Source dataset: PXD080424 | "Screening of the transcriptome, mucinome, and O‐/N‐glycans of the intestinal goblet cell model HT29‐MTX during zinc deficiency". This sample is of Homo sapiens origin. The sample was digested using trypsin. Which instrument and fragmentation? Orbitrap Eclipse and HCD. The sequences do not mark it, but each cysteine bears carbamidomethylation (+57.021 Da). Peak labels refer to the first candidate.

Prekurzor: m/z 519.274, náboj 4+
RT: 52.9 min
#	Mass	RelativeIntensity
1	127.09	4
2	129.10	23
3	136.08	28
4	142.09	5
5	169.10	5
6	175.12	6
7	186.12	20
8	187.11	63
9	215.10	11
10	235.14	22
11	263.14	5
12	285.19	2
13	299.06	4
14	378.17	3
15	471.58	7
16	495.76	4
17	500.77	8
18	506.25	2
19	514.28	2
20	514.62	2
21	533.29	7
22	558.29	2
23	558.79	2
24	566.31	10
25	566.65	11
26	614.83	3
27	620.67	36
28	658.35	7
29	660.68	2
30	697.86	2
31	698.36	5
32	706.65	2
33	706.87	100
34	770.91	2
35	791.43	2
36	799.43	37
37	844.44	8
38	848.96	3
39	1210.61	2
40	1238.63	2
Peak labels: {"175.12": "y1", "506.25": "y4", "844.44": "y7", "500.77": "y8++", "558.29": "y9++", "614.83": "y10++", "658.35": "y11++", "706.87": "y12++", "471.58": "y12+++", "770.91": "y13++", "514.28": "y13+++", "799.43": "y14++", "533.29": "y14+++", "848.96": "y15++", "566.31": "y15+++", "620.67": "y16+++", "215.10": "b2", "378.17": "b3", "697.86": "y12-H2O++", "698.36": "y12-NH3++", "187.11": "a2", "186.12": "GK internal", "235.14": "VY-CO internal", "263.14": "VY internal", "285.19": "VGK internal", "136.08": "immonium Y", "566.65": "y15+++ isotope"}
Ranking:
#1 DVYVGKPSLDRPIQAMER, 99%
Mods: none
Formula: C90H148N26O28S
Calculated mass: 2073.0677 Da
Backbone bonds with an ion: 12 of 17
From protein: Beta-1,3-N-acetylglucosaminyltransferase lunatic fringe (LFNG, Q8NES3)
Residues: 222-239
Precursor neutral mass: 2073.067 Da
Stretches of unproven order: D1-V2, P12-Q14, A15-E17